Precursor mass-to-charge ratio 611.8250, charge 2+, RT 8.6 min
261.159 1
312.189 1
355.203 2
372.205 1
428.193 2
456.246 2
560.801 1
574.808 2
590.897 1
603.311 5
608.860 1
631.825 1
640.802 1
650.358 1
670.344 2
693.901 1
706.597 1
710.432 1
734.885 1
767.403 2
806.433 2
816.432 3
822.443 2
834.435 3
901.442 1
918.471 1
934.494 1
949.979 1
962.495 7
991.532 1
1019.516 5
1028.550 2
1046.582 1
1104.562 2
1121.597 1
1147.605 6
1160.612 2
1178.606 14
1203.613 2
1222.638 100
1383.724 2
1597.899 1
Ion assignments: 261.159 y3, 670.344 y7, 767.403 y8, 1121.597 y11, 355.203 b3, 456.246 b4, 650.358 b6, 834.435 b8, 962.495 b9, 1019.516 b10, 1147.605 b11, 1104.562 y11-NH3, 816.432 b8-H2O, 806.433 a8, 934.494 a9, 991.532 a10, 603.311 p-NH3^2, 1222.638 p
Peptide call: TPRTPPPSQGKG
Match probability: 0.99
Modified residues: none
Formula: C52H87N17O17
Intensity explained: 76%
Bond coverage: 9 of 11
Measured neutral mass: 1221.635 Da
Stretches of unproven order: P2-R3, P7-S8

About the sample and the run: The sample is from Rattus norvegicus. The sample: material: striatal slice releasate; extract: C18 microbead capture. No protease digestion was performed before the peptides were measured. Instrument = timsTOF Pro 2.